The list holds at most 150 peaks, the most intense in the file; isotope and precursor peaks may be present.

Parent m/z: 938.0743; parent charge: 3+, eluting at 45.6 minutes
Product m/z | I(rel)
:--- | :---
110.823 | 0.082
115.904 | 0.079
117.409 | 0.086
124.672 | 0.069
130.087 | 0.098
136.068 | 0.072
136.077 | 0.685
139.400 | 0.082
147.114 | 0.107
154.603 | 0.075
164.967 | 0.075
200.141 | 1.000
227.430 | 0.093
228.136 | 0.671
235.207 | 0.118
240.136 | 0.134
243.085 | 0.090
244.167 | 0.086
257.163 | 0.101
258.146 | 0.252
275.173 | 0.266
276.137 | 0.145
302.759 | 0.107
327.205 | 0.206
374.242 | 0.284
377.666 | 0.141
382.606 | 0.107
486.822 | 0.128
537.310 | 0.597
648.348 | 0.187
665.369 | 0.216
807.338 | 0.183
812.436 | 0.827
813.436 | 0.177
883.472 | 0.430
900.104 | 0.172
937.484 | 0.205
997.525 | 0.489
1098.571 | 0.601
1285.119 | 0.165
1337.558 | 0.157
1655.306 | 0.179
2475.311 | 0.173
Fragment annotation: 200.141 internal-VQ-28; 812.436 y6; 136.077 imm Y; 228.136 internal-VQ; 1098.571 y9; 537.310 y4; 997.525 y8; 883.472 y7; 374.242 y3; 275.173 y2; 258.146 y2-17; 665.369 y5; 648.348 y5-17; 813.436 y6 isotope; 276.137 internal-FQ; 147.114 y1; 257.163 y2-18; 130.087 y1-17
Sequences that fit: {"LVDC[+57.0215]VSENDGC[+57.0215]GGGYMTNAFQYVQK": "highly likely"}
Source protein: Cathepsin K (CTSK, P43235) | Protein positions: 167-191 | Observed mass: 2811.201 Da | Stretches of unproven order: L1-M16

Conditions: Sample species: Homo sapiens. The fragmentation method was HCD.